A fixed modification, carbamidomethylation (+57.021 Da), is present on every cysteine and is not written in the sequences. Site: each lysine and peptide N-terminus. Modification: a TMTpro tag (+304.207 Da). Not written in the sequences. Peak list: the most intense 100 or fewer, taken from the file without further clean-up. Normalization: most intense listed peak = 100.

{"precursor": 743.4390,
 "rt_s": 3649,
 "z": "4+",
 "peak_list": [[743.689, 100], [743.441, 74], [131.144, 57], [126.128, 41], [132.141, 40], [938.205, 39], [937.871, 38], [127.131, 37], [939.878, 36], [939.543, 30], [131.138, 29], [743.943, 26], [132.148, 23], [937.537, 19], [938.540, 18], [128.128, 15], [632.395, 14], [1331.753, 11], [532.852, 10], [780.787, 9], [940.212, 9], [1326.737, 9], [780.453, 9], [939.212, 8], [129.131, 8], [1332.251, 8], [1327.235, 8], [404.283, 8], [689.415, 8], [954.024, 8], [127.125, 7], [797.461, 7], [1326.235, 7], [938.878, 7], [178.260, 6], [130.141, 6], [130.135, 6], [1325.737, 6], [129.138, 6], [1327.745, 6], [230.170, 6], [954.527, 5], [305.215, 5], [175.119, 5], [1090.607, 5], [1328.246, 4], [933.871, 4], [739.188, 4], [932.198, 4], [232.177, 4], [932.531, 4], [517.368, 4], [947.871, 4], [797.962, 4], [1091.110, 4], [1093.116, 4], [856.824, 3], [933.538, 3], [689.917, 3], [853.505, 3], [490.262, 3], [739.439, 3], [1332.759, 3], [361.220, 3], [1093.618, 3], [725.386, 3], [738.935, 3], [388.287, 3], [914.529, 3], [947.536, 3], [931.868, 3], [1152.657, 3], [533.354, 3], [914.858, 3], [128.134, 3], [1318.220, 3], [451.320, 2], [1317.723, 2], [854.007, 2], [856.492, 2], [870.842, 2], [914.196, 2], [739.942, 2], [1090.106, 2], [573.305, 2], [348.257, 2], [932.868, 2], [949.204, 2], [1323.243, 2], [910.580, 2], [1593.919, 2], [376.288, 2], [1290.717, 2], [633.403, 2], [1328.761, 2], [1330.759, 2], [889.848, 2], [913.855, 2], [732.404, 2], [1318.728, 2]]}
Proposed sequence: VIDKPTDTLNITKEEVSR (confidence 99%)
Modified residues: only the fixed ones; Error: +1.7 ppm; Explained intensity: 62%; Organism: Mus musculus; Precursor neutral mass: 2969.727 Da
Peak assignments: 126.128: reporter | 127.125: reporter | 127.131: reporter | 128.128: reporter | 128.134: reporter | 129.131: reporter | 129.138: reporter | 130.135: reporter | 130.141: reporter | 131.138: reporter | 131.144: reporter | 132.141: reporter | 132.148: reporter | 175.119: y1 | 305.215: tag ion | 361.220: y3 | 376.288: a1 | 404.283: b1 | 490.262: y4 | 517.368: b2 | 532.852: b4^2 | 533.354: b4^2 M+1 | 632.395: b3 | 633.403: b3 M+1 | 689.415: b7^2 | 689.917: b7^2 M+1 | 738.935: prec-H2O^4 | 739.188: prec-NH3^4 | 739.439: prec-NH3^4 M+1 | 743.441: prec^4 | 743.689: prec^4 M+1 | 743.943: prec^4 M+2 | 780.453: y15^3 | 780.787: y15^3 M+1 | 797.461: y11^2 | 797.962: y11^2 M+1 | 853.505: b10^2 | 854.007: b10^2 M+1 | 856.492: y17^3 | 856.824: y17^3 M+1 | 870.842: b15^3 | 954.024: y14^2 | 954.527: y14^2 M+1 | 1152.657: y7 | 1593.919: y11

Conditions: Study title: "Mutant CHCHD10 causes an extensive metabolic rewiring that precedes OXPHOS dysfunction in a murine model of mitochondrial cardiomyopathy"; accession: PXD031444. This sample is of Mus musculus origin. Conditions of this sample: material: heart. Digestion protease: trypsin. Fragment spectra were generated by HCD and measured on Orbitrap Fusion Lumos.